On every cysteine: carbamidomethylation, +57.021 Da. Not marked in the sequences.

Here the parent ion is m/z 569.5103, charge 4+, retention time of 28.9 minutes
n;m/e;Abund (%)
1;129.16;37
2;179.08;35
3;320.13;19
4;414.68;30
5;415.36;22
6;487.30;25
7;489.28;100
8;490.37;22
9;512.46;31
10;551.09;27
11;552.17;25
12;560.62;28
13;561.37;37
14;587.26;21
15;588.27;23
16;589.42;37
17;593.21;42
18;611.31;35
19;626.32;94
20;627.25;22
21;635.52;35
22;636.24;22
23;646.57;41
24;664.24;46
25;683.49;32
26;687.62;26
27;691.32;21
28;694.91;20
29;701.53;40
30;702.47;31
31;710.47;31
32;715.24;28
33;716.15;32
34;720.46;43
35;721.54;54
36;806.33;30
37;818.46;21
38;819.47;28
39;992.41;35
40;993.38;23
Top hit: LNM[+15.9949]HMNVQNGKWDSDPSGTK (0.60) / LNMHM[+15.9949]NVQNGKWDSDPSGTK (0.35)
Protein match: Amyloid-beta precursor protein (APP, P05067) | Protein positions: 41-60
Ion assignments, assuming the first: 129.16 [y1-H2O], 489.28 [y5], 490.37 [y5 isotope], 560.62 [y10 2+], 587.26 [y6-NH3], 589.42 [y11 2+], 646.57 [y12 2+], 683.49 [y18 3+], 691.32 [y7], 710.47 [y13 2+], 721.54 [y19 3+], 806.33 [y8], 992.41 [y9], 993.38 [y9 isotope]

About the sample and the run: The sample originates from Homo sapiens. Sample details: material: cerebrospinal fluid. Digestion enzyme: trypsin. MS instrument: Orbitrap Fusion Lumos | fragmentation: HCD. Fragment masses are of low resolution, good to about 0.5 m/z.